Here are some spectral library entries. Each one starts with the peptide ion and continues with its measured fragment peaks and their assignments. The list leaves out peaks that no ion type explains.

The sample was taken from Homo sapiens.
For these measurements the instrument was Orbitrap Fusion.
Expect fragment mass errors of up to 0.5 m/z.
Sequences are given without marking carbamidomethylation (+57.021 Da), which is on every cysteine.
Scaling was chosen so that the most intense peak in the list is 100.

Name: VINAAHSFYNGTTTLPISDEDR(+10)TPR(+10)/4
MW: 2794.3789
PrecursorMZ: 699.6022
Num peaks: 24
185.15 73 y1
213.15 20 b2
282.13 8 y2
397.21 14 y6(2+)
498.42 14 y8(2+)
549.35 17 y4
603.28 100 y10(2+)
606.36 10 b6
659.82 14 y11(2+)
710.50 39 y12(2+)
761.01 59 y13(2+)
776.48 9 y6-NH3 or y20(3+)
793.52 10 y6
811.67 18 y14(2+)
822.35 10 b8-H2O
823.48 10 b8-NH3
840.20 33 y15(2+)
861.90 11 y23(3+)
977.38 14 y8-H2O
1003.43 10 b9
1004.39 8 b9 M+1
1052.14 14 y18(2+)
1095.68 29 y19(2+)
1164.20 10 y20(2+)
Est. probability: 99%

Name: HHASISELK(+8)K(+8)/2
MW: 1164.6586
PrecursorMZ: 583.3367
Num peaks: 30
137.12 100 y1-H2O
155.03 23 y1
247.07 14 a2
273.24 7 y2-H2O
275.12 62 b2
291.22 19 y2
328.14 15 b3-H2O
346.14 6 b3
404.26 14 y3
514.91 60 y9(2+)
533.33 4 y4
546.32 5 b5
574.45 10 parent-H2O(2+)
620.34 7 y5
734.34 4 a7
744.33 9 b7-H2O
762.32 18 b7
763.30 10 b7 M+1
820.51 20 y7
821.49 10 y7 M+1
847.41 6 a8
857.41 4 b8-H2O
873.58 6 y8-H2O
874.54 7 y8-NH3
875.41 18 b8
876.38 11 b8 M+1
891.53 49 y8
892.49 27 y8 M+1
1028.55 20 y9
1029.52 10 y9 M+1
Est. probability: 99%

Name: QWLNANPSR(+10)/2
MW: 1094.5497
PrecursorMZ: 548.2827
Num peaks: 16
159.10 28 W immonium
185.11 37 y1
287.16 25 a2
297.17 22 b2-H2O
298.14 24 b2-NH3
315.17 89 b2
351.16 26 y3-H2O
369.14 34 y3
483.17 18 y4
539.18 21 parent-H2O(2+)
554.25 30 y5
650.26 12 y6-H2O
668.32 100 y6
669.26 32 y6 M+1
781.38 82 y7
782.36 34 y7 M+1
Est. probability: 99%

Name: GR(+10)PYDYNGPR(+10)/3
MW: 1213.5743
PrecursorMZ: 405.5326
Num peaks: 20
136.09 100 Y immonium
167.05 9 y1-H2O
185.10 25 y1
206.16 7 b2-H2O
207.10 44 b2-NH3
224.14 31 b2
264.10 12 y2-H2O
282.12 12 y2
303.13 5 b3-H2O
321.19 12 b3
339.19 35 y3
435.25 7 y4-H2O
436.20 25 y4-NH3
453.26 32 y4
454.20 7 y4 M+1
456.24 13 a4
484.22 11 b4
599.26 73 b5
600.29 19 b5 M+1
616.35 7 y5
Est. probability: 99%

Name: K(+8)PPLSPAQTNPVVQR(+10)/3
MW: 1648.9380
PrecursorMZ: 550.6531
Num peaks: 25
185.09 28 y1
216.12 12 b2-H2O
234.15 10 b2
295.11 5 y2-H2O
296.15 6 y2-NH3
304.84 21 y5(2+)
313.20 11 y2
395.21 9 y3-NH3
412.25 32 y3
413.26 6 y3 M+1
511.33 17 y4
512.45 7 y4 M+1
531.33 18 b5
590.31 8 y5-H2O
608.35 100 y5
609.35 30 y5 M+1
699.34 24 b7
700.28 10 b7 M+1
722.41 14 y6
723.33 6 y6 M+1
823.44 14 y7
824.43 7 y7 M+1
827.40 14 b8
910.46 6 b9-H2O
1042.55 6 b10
Est. probability: 99%